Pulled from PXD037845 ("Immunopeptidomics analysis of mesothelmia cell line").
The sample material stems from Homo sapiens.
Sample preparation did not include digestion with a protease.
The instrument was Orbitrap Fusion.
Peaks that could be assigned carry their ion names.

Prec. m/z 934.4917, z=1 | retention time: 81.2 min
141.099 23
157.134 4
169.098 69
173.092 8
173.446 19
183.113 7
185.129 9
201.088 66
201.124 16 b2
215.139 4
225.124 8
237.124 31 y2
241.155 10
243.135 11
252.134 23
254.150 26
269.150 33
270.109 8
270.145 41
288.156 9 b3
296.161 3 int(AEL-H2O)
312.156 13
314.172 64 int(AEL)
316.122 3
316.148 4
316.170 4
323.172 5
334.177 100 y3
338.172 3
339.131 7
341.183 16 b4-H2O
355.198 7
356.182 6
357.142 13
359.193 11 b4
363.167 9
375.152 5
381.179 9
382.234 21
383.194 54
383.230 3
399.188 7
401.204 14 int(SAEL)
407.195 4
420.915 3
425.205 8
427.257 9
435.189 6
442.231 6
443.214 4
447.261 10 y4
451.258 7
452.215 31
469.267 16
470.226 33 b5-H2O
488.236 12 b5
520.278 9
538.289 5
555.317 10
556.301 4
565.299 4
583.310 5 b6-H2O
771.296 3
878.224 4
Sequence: TVSAELPAF
Est. probability: 60%
Other possibilities: AELSSLPAF, 30%
Different peptides fit this precursor.
Precursor neutral mass: 933.484 Da